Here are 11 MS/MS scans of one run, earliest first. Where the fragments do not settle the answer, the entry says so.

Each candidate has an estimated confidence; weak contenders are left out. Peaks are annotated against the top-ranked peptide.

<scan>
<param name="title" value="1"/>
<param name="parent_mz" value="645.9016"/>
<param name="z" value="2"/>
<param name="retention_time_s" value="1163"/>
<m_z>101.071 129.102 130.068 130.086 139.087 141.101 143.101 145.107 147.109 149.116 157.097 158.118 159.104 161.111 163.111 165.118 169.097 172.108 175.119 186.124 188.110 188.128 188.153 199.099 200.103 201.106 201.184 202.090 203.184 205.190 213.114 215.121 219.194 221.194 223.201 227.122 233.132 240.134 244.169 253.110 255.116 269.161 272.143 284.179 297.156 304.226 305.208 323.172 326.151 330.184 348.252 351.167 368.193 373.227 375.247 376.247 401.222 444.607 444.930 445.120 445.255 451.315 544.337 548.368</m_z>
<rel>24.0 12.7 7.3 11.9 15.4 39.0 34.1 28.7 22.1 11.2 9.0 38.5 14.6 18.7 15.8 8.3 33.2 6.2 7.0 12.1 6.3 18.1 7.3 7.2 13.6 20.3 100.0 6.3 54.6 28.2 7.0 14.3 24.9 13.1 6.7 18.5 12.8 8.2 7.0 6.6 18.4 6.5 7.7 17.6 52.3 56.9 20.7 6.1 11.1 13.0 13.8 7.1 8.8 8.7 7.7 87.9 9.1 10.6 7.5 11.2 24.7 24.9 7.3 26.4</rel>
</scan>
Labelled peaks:
  451.315 y1
  548.368 y2
  376.247 b1
  544.337 b3
  348.252 a1
  101.071 immonium Q
  305.208 whole tag
Ranking:
#1 [iTRAQ8plex]-AAPAQPK[iTRAQ8plex] - 30%
#2 [iTRAQ8plex]-AGPRGPK[iTRAQ8plex] - 20%
#3 [iTRAQ8plex]-APAQAPK[iTRAQ8plex] - 15%
#4 another sequence or form - 35%

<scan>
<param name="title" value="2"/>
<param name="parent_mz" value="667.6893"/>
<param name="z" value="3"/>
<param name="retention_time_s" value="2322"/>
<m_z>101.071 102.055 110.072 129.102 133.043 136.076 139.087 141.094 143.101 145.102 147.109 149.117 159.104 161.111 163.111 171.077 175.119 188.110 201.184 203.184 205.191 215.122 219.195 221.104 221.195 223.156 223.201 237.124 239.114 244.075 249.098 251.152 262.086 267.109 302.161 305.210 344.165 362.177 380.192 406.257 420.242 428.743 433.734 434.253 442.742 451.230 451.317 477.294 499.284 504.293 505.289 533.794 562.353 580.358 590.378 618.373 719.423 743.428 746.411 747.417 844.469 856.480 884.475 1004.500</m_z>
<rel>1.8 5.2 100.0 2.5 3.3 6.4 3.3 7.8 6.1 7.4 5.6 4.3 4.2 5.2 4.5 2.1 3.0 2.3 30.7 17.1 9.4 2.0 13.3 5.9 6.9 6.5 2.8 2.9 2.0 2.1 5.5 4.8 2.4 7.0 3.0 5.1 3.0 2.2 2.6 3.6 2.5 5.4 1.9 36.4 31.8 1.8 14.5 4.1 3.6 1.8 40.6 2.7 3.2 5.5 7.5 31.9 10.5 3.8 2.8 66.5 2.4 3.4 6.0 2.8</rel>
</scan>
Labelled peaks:
  451.317 y1
  580.358 y2
  743.428 y3
  844.469 y4
  1004.500 y5
  434.253 b1
  505.289 b2
  618.373 b3
  747.417 b4
  884.475 b5
  442.742 b5^2
  499.284 b6^2
  562.353 y2-H2O
  433.734 b5-H2O^2
  406.257 a1
  477.294 a2
  590.378 a3
  719.423 a4
  856.480 a5
  223.156 internal HL-CO
  239.114 internal EH-CO
  244.075 internal C[Carbamidomethyl]T-H2O
  249.098 internal EH-H2O
  251.152 internal HL
  262.086 internal C[Carbamidomethyl]T
  267.109 internal EH
  362.177 internal LEH-H2O
  380.192 internal LEH
  451.230 internal ALEH
  102.055 immonium E
  110.072 immonium H
  133.043 immonium C(cam)
  136.076 immonium Y
  305.210 whole tag
Ranking:
#1 [iTRAQ8plex]-EALEHLC[Carbamidomethyl]TYEK[iTRAQ8plex] - 99%
Calculated monoisotopic mass: 2000.0498 Da; Precursor mass error: -1.9 ppm

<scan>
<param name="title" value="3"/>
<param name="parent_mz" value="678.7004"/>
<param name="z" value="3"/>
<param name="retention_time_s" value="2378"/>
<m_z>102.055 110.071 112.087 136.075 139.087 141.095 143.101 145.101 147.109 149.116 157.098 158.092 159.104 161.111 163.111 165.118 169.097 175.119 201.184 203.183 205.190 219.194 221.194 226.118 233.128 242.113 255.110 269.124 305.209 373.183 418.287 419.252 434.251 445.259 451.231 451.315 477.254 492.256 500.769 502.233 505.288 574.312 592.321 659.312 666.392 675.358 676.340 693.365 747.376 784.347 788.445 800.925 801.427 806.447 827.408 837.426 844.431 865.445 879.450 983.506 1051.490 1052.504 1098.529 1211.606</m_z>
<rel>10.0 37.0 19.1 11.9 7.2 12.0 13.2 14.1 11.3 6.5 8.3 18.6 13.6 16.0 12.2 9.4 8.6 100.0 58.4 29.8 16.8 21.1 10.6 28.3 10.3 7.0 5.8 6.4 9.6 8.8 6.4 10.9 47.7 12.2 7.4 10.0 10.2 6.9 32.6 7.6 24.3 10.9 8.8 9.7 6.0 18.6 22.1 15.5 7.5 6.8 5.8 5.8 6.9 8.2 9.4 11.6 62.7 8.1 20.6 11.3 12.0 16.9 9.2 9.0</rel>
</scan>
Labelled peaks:
  175.119 y1
  451.231 y3
  226.118 y3^2
  676.340 y5
  747.376 y6
  844.431 y7
  500.769 y8^2
  800.925 y14^2
  434.251 b1
  505.288 b2
  592.321 b3
  693.365 b4
  806.447 b5
  158.092 y1-NH3
  659.312 y5-NH3
  827.408 y7-NH3
  983.506 y8-NH3
  492.256 y8-NH3^2
  1098.529 y9-NH3
  1211.606 y10-NH3
  574.312 b3-H2O
  675.358 b4-H2O
  788.445 b5-H2O
  169.097 internal PA
  373.183 internal PQF
  502.233 internal PQFE
  102.055 immonium E
  112.087 immonium R-NH3
  305.209 whole tag
  801.427 y14^2 iso1
Ranking:
#1 [iTRAQ8plex]-EASTLIDRPAPQFER - 99%
Calculated monoisotopic mass: 2033.0849 Da; Precursor mass error: -2.7 ppm

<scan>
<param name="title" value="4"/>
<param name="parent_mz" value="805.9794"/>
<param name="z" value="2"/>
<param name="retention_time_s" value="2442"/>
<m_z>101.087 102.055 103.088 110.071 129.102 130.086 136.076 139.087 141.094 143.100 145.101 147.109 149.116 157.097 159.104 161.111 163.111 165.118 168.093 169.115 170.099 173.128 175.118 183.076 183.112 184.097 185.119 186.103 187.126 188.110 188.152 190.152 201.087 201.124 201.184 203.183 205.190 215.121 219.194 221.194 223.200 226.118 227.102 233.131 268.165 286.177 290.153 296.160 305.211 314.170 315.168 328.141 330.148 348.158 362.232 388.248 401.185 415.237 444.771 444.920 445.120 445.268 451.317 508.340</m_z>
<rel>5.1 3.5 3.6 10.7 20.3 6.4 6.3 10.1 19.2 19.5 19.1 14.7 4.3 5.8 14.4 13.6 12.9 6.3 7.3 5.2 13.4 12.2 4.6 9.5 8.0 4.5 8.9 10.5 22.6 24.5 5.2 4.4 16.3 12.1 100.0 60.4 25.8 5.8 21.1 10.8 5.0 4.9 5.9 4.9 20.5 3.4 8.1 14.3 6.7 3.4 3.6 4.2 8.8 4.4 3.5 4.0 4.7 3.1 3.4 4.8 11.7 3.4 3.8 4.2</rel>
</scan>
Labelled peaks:
  451.317 y1
  508.340 y2
  201.087 b2
  314.170 b3
  183.076 b2-H2O
  296.160 b3-H2O
  286.177 a3
  102.055 immonium E
  305.211 whole tag
Ranking:
#1 [Acetyl]-ASLK[iTRAQ8plex]DLEGK[iTRAQ8plex] - 90%
Calculated monoisotopic mass: 1609.9500 Da; Precursor mass error: -3.6 ppm

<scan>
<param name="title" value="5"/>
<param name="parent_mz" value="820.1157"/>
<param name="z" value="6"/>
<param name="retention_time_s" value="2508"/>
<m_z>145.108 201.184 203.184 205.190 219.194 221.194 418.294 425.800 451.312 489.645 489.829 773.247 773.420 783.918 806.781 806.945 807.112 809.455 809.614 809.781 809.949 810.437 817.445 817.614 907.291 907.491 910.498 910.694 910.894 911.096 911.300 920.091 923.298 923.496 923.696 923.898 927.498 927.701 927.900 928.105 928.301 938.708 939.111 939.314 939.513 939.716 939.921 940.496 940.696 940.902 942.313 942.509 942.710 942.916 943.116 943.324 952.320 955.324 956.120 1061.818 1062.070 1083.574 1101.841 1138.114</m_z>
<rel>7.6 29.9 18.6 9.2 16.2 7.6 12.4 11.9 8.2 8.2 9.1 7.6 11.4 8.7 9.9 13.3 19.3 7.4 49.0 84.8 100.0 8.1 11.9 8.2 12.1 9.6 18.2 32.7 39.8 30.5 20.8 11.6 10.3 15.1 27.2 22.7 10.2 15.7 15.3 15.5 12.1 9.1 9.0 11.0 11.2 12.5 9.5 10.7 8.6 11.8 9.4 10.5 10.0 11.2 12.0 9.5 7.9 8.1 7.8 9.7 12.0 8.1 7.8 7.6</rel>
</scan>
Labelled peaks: none
Ranking: unassigned

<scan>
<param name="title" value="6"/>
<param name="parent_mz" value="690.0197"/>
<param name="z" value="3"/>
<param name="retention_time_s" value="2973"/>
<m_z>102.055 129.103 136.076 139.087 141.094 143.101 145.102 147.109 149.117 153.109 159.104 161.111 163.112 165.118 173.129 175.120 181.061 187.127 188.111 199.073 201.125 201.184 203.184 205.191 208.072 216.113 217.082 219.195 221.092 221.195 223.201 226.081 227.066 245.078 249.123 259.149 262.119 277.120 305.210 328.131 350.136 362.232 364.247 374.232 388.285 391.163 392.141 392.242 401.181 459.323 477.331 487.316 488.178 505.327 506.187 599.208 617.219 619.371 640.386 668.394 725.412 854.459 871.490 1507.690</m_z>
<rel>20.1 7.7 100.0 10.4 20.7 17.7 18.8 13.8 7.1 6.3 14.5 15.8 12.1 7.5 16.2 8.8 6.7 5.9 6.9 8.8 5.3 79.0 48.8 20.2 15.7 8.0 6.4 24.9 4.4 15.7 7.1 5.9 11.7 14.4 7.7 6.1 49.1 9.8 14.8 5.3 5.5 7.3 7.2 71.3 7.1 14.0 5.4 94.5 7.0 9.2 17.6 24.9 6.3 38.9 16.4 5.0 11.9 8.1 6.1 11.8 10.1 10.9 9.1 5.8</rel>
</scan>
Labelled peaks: none
Ranking: no confident match

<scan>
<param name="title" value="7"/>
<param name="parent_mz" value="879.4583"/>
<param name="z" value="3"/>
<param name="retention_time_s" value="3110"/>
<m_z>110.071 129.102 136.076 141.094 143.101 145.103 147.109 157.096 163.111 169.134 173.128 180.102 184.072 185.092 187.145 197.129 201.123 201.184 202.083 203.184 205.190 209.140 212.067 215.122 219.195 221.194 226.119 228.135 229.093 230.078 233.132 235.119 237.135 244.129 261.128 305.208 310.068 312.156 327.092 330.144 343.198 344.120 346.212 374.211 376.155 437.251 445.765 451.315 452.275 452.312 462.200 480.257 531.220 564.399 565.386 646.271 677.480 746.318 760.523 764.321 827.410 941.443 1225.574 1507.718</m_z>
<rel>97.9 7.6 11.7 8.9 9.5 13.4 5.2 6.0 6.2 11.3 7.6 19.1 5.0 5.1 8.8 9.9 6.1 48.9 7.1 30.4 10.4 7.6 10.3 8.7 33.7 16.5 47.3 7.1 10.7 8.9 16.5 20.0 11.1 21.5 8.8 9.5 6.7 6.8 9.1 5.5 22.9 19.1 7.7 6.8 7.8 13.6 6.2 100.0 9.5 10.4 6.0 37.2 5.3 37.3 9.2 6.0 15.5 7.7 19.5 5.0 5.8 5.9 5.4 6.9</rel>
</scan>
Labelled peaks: none
Ranking: unidentified

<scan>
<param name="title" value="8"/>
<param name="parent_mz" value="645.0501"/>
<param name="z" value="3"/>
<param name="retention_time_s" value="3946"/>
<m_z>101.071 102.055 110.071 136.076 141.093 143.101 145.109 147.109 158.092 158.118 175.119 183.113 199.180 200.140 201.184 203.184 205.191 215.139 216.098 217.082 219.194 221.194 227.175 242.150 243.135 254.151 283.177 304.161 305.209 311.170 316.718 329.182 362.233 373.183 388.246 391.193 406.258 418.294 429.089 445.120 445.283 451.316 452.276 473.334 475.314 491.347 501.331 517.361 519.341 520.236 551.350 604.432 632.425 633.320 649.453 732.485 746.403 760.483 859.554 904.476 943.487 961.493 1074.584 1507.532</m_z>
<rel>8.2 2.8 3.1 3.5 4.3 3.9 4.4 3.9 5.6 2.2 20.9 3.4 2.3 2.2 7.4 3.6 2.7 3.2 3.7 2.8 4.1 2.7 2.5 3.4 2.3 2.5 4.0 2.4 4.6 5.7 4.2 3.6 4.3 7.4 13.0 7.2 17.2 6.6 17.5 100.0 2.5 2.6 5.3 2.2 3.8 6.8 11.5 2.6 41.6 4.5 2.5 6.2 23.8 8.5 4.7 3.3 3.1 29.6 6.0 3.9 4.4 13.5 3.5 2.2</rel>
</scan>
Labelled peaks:
  175.119 y1
  304.161 y2
  391.193 y3
  520.236 y4
  633.320 y5
  746.403 y6
  904.476 y8
  961.493 y9
  1074.584 y10
  406.258 b1
  519.341 b2
  632.425 b3
  760.483 b4
  859.554 b5
  158.092 y1-NH3
  373.183 y3-H2O
  943.487 y9-H2O
  501.331 b2-H2O
  491.347 a2
  604.432 a3
  732.485 a4
  199.180 internal LL-CO
  215.139 internal TL
  216.098 internal GGT
  217.082 internal ES
  227.175 internal LL
  242.150 internal LQ
  243.135 internal LE
  329.182 internal LGGT
  101.071 immonium Q
  102.055 immonium E
  305.209 whole tag
Ranking:
#1 [iTRAQ8plex]-TLLQVLGGTLLESER - 99%
Calculated monoisotopic mass: 1932.1198 Da; Precursor mass error: +4.5 ppm

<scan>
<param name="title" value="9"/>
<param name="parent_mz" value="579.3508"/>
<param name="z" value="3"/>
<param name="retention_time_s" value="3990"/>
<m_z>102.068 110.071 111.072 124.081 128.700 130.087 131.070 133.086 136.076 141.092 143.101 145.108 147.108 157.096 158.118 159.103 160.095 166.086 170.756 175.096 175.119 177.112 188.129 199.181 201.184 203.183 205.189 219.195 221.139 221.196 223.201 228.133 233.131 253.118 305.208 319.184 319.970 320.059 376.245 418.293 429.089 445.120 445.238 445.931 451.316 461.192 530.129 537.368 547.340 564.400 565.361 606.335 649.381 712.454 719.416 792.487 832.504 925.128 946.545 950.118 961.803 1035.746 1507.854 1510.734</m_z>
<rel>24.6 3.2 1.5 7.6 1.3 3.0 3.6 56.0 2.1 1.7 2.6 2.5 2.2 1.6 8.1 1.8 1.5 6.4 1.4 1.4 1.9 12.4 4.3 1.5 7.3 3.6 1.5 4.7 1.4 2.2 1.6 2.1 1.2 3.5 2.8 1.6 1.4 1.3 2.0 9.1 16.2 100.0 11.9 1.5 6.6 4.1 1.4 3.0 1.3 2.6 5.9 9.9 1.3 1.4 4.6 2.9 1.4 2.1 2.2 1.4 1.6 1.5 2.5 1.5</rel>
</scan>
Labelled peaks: none
Ranking: not identified

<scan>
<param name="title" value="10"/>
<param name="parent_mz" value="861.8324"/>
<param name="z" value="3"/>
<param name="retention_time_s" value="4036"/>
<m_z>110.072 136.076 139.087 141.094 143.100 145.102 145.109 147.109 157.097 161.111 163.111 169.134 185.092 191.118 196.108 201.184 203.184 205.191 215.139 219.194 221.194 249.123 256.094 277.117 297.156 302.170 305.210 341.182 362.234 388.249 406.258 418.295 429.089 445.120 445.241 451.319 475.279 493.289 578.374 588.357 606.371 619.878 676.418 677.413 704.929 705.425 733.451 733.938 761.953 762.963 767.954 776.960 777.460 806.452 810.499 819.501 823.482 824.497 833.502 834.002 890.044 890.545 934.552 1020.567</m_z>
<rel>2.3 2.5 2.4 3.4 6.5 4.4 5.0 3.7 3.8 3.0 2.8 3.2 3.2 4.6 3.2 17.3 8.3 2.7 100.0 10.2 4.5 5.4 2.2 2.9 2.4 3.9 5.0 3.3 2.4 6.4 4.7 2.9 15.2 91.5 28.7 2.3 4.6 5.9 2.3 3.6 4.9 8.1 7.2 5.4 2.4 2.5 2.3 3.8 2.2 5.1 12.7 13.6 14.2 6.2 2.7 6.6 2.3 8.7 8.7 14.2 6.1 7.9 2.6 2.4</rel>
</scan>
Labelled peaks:
  215.139 y2
  302.170 y3
  406.258 b1
  493.289 b2
  606.371 b3
  677.413 b4
  806.452 b5
  619.878 b6^2
  676.418 b7^2
  704.929 b8^2
  733.451 b9^2
  776.960 b10^2
  833.502 b11^2
  890.044 b12^2
  341.182 y4-H2O
  475.279 b2-H2O
  588.357 b3-H2O
  767.954 b10-H2O^2
  824.497 b11-H2O^2
  578.374 a3
  305.210 whole tag
  705.425 b8^2 iso1
  777.460 b10^2 iso1
  834.002 b11^2 iso1
  890.545 b12^2 iso1
Ranking:
#1 [iTRAQ8plex]-TSIAEK[iTRAQ8plex]LGGSLIVAFEGSPV - 99%
Calculated monoisotopic mass: 2582.4781 Da; Precursor mass error: -1.0 ppm

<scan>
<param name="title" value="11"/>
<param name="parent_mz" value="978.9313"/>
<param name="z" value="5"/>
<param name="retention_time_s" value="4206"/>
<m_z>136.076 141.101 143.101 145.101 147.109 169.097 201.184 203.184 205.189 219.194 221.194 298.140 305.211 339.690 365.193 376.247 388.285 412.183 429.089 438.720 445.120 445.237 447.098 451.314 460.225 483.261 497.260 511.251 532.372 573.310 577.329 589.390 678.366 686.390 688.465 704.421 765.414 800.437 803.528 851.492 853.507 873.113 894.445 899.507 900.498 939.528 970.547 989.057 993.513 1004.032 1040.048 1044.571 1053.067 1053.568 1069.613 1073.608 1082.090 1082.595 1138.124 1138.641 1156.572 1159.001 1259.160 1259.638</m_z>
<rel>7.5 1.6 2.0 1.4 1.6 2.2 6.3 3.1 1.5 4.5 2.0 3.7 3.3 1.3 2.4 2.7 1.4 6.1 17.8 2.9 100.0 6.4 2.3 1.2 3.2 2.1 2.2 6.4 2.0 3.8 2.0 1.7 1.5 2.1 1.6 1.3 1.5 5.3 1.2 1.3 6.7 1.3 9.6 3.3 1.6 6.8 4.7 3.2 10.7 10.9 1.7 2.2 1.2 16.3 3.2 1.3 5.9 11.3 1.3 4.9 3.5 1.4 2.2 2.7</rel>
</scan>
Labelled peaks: none
Ranking: not identified

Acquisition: Taxonomy: Rattus rattus. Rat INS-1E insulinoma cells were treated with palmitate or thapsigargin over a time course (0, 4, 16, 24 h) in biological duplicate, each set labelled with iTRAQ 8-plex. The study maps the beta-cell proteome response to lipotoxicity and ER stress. The sample: material: INS-1E insulinoma cells; strain: INS-1E. For digestion, trypsin was used. Fragmentation: HCD; instrument: LTQ Orbitrap Velos.